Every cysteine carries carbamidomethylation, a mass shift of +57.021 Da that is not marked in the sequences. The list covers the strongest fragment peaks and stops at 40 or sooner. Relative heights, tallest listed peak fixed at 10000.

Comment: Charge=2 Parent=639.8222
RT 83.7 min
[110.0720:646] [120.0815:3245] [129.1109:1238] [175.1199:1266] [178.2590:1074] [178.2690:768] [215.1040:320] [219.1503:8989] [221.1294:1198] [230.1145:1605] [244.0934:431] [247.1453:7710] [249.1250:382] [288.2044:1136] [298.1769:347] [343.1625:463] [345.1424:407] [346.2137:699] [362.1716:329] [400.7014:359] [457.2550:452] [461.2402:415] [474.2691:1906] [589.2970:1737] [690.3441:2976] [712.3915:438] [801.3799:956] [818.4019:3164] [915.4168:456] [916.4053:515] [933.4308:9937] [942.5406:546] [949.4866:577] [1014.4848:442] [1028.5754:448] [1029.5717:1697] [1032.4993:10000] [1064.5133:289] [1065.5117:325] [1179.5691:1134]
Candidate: VFVDQTDGELR
Estimated confidence: firm
Formula: C55H87N15O20 | Backbone bonds with an ion: 9 of 10 | Protein match: histidine kinase (RHE_CH02539, Q2K772) | Location: 244-254 | Taxon: Rhizobium etli | Observed mass: 1277.630 Da | Residues the ladder does not order: G8-E9
Marked peaks:
[110.0720:646] [?] [120.0815:3245] [Imm-F] [129.1109:1238] [?] [175.1199:1266] [y1] [178.2590:1074] [?] [178.2690:768] [?] [215.1040:320] [int VD] [219.1503:8989] [a2] [221.1294:1198] [?] [230.1145:1605] [int QT] [244.0934:431] [int DQ] [247.1453:7710] [b2] [249.1250:382] [?] [288.2044:1136] [y2] [298.1769:347] [?] [343.1625:463] [int VDQ] [345.1424:407] [int DQT] [346.2137:699] [b3] [362.1716:329] [int FVD] [400.7014:359] [y7-H2O++] [457.2550:452] [?] [461.2402:415] [b4] [474.2691:1906] [y4] [589.2970:1737] [b5] [690.3441:2976] [b6] [712.3915:438] [?] [801.3799:956] [y7-NH3] [818.4019:3164] [y7] [915.4168:456] [y8-H2O] [916.4053:515] [y8-NH3] [933.4308:9937] [y8] [942.5406:546] [?] [949.4866:577] [?] [1014.4848:442] [y9-H2O] [1028.5754:448] [?] [1029.5717:1697] [?] [1032.4993:10000] [y9] [1064.5133:289] [?] [1065.5117:325] [?] [1179.5691:1134] [y10]

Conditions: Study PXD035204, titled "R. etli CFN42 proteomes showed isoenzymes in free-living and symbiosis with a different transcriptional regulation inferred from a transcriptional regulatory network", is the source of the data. The analysed material came from Rhizobium etli CFN 42. Sample details: strain: CFN42; material: bacteroids from root nodules; setting: symbiosis with Phaseolus vulgaris; time: 18 days post-inoculation. Enzymatic digestion was performed using trypsin. Precursors were fragmented using HCD; instrument: LTQ.